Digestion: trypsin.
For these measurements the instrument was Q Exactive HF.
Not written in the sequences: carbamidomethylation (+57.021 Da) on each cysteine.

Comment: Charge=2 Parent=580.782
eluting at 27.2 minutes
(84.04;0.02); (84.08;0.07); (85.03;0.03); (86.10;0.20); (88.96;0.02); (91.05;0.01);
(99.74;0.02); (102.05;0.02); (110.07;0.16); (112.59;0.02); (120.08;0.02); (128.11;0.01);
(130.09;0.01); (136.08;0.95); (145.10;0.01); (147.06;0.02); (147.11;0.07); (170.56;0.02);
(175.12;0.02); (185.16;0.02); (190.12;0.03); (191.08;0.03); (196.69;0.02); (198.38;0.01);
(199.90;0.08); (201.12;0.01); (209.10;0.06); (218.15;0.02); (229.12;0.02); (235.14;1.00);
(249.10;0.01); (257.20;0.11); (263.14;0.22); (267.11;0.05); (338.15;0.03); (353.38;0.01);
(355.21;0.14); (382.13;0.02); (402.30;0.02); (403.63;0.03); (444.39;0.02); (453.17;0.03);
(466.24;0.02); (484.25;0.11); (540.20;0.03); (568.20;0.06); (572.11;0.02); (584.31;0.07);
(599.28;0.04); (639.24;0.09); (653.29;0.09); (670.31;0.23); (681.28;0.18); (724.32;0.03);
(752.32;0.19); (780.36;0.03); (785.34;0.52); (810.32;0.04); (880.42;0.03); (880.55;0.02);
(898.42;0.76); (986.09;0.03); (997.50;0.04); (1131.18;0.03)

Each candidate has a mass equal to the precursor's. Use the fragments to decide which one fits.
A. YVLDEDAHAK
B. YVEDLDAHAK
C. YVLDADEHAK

YVLDADEHAK, choice C.

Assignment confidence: almost certain, 99%
What each peak is:
147.11	y1
218.15	y2
355.21	y3
484.25	y4
599.28	y5
670.31	y6
785.34	y7
898.42	y8
997.50	y9
263.14	b2
130.09	y1-NH3
201.12	y2-NH3
466.24	y4-H2O
653.29	y6-NH3
880.42	y8-H2O
235.14	a2
209.10	internal HA
229.12	internal LD
249.10	internal EH-H2O
267.11	internal EH
338.15	internal EHA
382.13	internal DEH
453.17	internal ADEH
84.04	imm E-H2O
84.08	imm K-NH3
86.10	imm L/I
102.05	imm E
110.07	imm H
136.08	imm Y